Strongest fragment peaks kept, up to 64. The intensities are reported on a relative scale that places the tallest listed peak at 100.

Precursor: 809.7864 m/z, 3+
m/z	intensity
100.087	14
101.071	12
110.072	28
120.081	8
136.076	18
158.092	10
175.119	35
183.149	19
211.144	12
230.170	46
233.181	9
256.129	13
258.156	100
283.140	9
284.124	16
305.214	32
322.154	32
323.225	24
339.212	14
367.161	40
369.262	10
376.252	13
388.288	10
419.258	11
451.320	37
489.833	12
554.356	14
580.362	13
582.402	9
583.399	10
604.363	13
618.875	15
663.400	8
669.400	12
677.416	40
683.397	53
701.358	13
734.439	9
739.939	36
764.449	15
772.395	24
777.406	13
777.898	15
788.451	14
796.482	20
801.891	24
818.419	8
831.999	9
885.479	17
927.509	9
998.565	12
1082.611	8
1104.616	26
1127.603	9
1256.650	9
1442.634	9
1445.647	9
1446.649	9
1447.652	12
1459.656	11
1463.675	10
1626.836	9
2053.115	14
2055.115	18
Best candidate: [TMTpro]-K[TMTpro]LQEEELLATQVDM[Oxidation]R, probability 99%
Modified residues: a TMTpro tag on the N-terminus, a TMTpro tag on K1 and oxidation on M14; Molecular formula: C92[13C]14H181N23[15N]4O34S; Error: +1.5 ppm; Intensity explained: 43%; Cleavages seen: 10 of 14; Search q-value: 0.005; Neutral mass: 2426.337 Da; Order not shown by the fragments: L2-Q3, T10-D13
Peak annotations: y1 at 175.119 | y2 at 322.154 | b1 2+ at 369.262 | b3 2+ at 489.833 | b4 2+ at 554.356 | b5 2+ at 618.875 | b6 2+ at 683.397 | b7 2+ at 739.939 | b8 2+ at 796.482 | b9 2+ at 831.999 | y1-NH3 at 158.092 | y2-CH4SO at 258.156 | y6-CH4SO at 701.358 | y7-CH4SO at 772.395 | y8-CH4SO at 885.479 | y9-CH4SO at 998.565 | y10-CH4SO at 1127.603 | y11-CH4SO at 1256.650 | y14-CH4SO at 1626.836 | parent-CH4SO 3+ at 788.451 | Q immonium at 101.071 | intact tag at 305.214

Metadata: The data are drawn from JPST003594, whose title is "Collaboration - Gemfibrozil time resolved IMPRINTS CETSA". The biological source of the sample is Homo sapiens. The sample: strain: PC3; fraction: 8. Enzyme used for proteolysis: trypsin. Fragmentation was carried out by HCD, with Q Exactive as the instrument.